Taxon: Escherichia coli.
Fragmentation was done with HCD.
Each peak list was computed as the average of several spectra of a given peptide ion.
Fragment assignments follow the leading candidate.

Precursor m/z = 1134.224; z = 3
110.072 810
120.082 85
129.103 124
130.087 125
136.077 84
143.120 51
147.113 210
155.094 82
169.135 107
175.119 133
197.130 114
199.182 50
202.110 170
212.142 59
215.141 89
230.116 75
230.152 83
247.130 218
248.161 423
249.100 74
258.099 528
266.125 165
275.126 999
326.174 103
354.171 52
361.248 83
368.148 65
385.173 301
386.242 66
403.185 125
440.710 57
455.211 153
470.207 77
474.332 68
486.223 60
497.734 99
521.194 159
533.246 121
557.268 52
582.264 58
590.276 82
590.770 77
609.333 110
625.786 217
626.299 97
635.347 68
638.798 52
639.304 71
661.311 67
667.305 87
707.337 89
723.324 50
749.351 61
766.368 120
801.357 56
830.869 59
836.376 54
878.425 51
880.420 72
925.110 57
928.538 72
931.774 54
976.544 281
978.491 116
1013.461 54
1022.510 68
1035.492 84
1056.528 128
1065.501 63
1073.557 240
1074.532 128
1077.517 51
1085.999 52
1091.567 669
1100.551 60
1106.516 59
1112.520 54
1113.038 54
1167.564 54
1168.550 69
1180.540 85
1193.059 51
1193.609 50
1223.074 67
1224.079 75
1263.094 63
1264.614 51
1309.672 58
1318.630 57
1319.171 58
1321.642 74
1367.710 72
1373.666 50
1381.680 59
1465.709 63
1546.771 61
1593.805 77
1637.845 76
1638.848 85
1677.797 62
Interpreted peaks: H immonium (110.072); F immonium (120.082); y1-H2O (129.103); y1-NH3 (130.087); Y immonium (136.077); y1 (147.113); internal PV-CO (169.135); internal PV (197.130); internal IT (215.141); internal QT (230.116); y2-H2O (230.152); a2 (247.130); y2 (248.161); internal HQ (266.125); b2 (275.126); internal PVE (326.174); y3 (361.248); b3-H2O (385.173); b3 (403.185); b7++ (440.710); internal PVEE (455.211); y4 (474.332); b4-H2O (486.223); b8++ (497.734); b9++ (533.246); b10++ (590.276); b10++ isotope (590.770); b11++ (625.786); a5 (639.304); b12++ (661.311); b5 (667.305); b6-NH3 (749.351); b6 (766.368); b14++ (801.357); b15-NH3++ (836.376); b7 (880.420); y8 (928.538); b9 (1065.501); b21++ (1180.540); y24-NH3++ (1309.672); b12 (1321.642); y25++ (1367.710)
Call: HHQTYVNNANAALESLPEFANLPVEELITK plus a potassium ion in place of a proton (+37.956 Da), site not determined
Estimated confidence: 99%
Protein: Superoxide dismutase [Mn] (sodA, P00448)
Position in protein: 31-60
Organism: Escherichia coli